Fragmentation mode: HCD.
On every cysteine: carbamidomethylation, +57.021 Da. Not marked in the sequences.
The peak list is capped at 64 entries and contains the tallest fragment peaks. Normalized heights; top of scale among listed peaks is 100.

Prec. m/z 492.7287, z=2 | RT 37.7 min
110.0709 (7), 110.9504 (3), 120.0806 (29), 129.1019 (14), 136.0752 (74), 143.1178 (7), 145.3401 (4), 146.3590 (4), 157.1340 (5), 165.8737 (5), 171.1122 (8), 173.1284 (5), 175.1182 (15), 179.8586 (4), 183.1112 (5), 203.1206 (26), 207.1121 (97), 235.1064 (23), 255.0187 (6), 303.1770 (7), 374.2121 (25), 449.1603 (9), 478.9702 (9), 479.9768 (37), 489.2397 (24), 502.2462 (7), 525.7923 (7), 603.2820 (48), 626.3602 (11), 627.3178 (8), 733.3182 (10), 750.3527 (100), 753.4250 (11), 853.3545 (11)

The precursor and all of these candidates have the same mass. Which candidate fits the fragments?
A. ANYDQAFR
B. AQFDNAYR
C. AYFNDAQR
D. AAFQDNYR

C

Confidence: confident, 99%
Ion assignments:
  750.3527 y6
  207.1121 a2
  136.0752 immonium Y
  603.2820 y5
  120.0806 immonium F
  374.2121 y3
  489.2397 y4
  235.1064 b2
  175.1182 y1
  733.3182 y6-17
  303.1770 y2